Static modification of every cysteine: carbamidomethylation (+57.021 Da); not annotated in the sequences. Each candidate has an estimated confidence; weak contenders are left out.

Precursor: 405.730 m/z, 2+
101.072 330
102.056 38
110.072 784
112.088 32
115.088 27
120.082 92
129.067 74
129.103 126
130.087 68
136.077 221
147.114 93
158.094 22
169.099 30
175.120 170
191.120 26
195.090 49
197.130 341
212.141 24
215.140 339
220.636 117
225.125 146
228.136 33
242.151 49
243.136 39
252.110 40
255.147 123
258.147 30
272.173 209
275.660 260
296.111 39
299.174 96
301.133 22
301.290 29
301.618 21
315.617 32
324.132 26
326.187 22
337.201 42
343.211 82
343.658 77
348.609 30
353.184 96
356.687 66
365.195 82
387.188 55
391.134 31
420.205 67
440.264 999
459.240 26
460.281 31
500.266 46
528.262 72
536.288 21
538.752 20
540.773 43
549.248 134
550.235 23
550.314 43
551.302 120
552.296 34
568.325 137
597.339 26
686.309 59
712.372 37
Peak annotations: {"440.264": "y4", "215.140": "a2", "101.072": "immonium Q", "272.173": "y2", "175.120": "y1", "225.125": "b2-H2O", "568.325": "y5", "255.147": "y2-NH3", "551.302": "y5-NH3", "220.636": "y4++", "353.184": "b3-H2O", "343.211": "y3", "243.136": "b2", "102.056": "a1", "112.088": "immonium R-NH3", "158.094": "y1-NH3", "326.187": "y3-NH3"}
ID: EIQPAPR [98%]
Modified residues: none; From protein: Collagen alpha-1(VIII) chain (COL8A1, P27658); Residues: 92-98; Protein's organism: Homo sapiens; Residues whose order the peaks leave open: E1-I2
Apparently also in the isolation window: HGGLYHENMR (3+, m/z 405.19): b2 195.090, b3 252.110, b4 365.195, y3 420.205, b5 528.262, y4 549.248, y5 686.309

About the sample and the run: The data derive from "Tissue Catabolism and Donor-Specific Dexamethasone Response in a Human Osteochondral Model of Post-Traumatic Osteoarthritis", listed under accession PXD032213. Sample organism: Homo sapiens. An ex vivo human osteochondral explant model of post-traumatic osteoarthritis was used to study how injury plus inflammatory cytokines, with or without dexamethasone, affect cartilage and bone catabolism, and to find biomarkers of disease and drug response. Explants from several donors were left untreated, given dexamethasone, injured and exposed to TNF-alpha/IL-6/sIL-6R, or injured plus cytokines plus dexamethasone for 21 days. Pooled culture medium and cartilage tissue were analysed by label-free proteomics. Digestion was done with trypsin. Which instrument and fragmentation? Q Exactive HF-X and HCD.